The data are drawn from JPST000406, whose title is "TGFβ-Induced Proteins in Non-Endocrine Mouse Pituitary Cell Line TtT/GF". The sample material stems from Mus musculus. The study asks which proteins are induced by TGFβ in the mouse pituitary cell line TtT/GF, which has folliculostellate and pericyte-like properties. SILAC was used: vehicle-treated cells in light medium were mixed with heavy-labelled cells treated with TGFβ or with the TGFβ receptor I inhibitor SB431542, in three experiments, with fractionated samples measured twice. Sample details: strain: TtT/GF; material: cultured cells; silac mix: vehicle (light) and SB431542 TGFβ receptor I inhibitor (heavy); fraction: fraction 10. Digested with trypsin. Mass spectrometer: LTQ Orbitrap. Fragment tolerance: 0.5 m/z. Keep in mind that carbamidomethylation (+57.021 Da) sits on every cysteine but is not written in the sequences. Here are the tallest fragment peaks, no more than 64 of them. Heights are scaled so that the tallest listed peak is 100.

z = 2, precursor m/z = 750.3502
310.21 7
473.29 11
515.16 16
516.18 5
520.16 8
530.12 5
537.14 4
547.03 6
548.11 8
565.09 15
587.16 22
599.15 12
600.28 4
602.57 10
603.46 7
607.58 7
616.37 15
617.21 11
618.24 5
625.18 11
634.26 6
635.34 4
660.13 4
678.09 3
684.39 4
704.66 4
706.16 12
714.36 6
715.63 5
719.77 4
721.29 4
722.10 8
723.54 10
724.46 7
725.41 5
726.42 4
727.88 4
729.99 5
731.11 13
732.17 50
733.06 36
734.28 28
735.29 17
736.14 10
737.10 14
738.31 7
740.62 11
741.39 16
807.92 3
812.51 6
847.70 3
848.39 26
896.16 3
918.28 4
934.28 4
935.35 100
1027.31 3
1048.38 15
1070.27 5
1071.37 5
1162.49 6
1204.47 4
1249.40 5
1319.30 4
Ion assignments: {"473.29": "y3", "587.16": "y4", "848.39": "y6", "935.35": "y7", "1048.38": "y8", "1249.40": "y10", "625.18": "y10(2+)", "565.09": "b5", "1027.31": "b9", "918.28": "y7-NH3", "616.37": "y10-H2O(2+)", "547.03": "b5-H2O", "548.11": "b5-NH3", "634.26": "b6-H2O", "896.16": "b8-NH3", "537.14": "a5", "741.39": "precursor-H2O(2+)"}
Likeliest peptide: YSSNLSNFNYER(+6)
Certainty: 0.99
Formula: C59[13C]6H92N18O23 | Theoretical neutral mass: 1498.6784 Da | Matched intensity: 40% | Backbone bonds with an ion: 6 of 11 | Species: Mus musculus | Order taken from the database: Y1-S2, S3-N4, N7-F8, Y10-R12